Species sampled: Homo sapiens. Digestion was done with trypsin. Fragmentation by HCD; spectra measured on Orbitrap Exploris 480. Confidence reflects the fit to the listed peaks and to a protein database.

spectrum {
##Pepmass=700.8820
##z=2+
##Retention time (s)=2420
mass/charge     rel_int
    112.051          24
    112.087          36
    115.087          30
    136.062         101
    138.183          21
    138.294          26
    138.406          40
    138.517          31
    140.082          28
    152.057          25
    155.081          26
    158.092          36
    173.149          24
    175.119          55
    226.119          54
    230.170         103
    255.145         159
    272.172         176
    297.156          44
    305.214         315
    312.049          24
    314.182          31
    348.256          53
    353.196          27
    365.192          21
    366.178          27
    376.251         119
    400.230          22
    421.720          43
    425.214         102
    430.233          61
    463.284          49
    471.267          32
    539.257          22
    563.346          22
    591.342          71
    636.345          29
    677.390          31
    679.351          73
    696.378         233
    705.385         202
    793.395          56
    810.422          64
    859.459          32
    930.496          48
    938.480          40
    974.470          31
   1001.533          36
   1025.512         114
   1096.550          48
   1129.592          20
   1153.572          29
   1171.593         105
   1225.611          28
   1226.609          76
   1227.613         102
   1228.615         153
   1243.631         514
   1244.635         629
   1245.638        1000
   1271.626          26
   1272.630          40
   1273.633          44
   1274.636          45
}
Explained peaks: y1 +R 175.119; y2 +P 272.172; y3 +Q 400.230; y4 +A 471.267; y7 +PGA 696.378; y8 +N 810.422; y9 +Q 938.480; y10 +S 1025.512; b1 +[+304.2071]-A 376.251; b2 +S 463.284; b3 +Q 591.342; b4 +N 705.385; b6 +PG 859.459; b7 +A 930.496; b8 +A 1001.533; b9 +Q 1129.592; y1-NH3 158.092; y2-NH3 255.145; y7-NH3 679.351; y8-NH3 793.395; a1 348.256; a3 563.346; a4 677.390; int PGA 226.119; int AQP 297.156; int PGAAQ 425.214; immonium R-NH3 112.087; cleaved tag 305.214
ID: [+304.2071]-ASQNPGAAQPR
Reliability: high, 99%
Other possibilities: none in contention
Molecular formula: C52[13C]7H98N18[15N]2O19 | Cleavages seen: 9 of 10 | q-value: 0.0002 | From protein: Melanoma-associated antigen D1 (MAGED1, Q9Y5V3) | Position in protein: 456-466 | Protein's organism: Homo sapiens | Observed mass: 1399.749 Da